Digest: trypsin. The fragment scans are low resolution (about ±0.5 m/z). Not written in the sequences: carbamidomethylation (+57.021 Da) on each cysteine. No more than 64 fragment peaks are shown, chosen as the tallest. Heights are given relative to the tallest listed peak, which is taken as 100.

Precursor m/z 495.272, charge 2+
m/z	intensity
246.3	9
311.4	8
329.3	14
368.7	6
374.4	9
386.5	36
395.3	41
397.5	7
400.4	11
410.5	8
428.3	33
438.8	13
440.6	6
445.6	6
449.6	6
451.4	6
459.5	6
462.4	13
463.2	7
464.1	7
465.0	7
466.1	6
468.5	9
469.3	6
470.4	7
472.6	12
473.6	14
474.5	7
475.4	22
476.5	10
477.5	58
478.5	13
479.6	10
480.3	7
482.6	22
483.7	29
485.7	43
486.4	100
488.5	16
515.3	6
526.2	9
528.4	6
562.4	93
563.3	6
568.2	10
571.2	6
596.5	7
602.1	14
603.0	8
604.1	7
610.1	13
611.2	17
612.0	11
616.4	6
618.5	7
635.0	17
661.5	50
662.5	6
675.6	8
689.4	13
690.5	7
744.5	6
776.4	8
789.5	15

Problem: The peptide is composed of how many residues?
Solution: Residues: 9.

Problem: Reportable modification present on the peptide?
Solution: No.

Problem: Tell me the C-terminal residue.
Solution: Residue: arginine (R).

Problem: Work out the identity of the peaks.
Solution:
ion	m/z
y2	246.3
y3	374.4
y4	475.4
y5	562.4
y6	661.5
y7	789.5
y7 2+	395.3
y8 2+	438.8
b3	329.3
b4	428.3
b5	515.3
b6	616.4
b7	744.5
prec-H2O 2+	486.4
y5 iso1	563.3
y6 iso1	662.5

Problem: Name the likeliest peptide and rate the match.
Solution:
- LSQVSTQAR (0.99)

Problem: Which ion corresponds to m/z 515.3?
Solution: It is b5 at m/z 515.3: the first 5 residues (LSQVS), charge 1+.

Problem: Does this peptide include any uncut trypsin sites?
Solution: Missed sites: 0.

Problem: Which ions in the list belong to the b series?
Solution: b3, b4, b5, b6 and b7.

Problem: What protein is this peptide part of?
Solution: EF-hand calcium-binding domain-containing protein 6 (CGI_10014601, K1PYF0), residues 135 to 143; the same sequence is also encoded elsewhere (other genes: 3).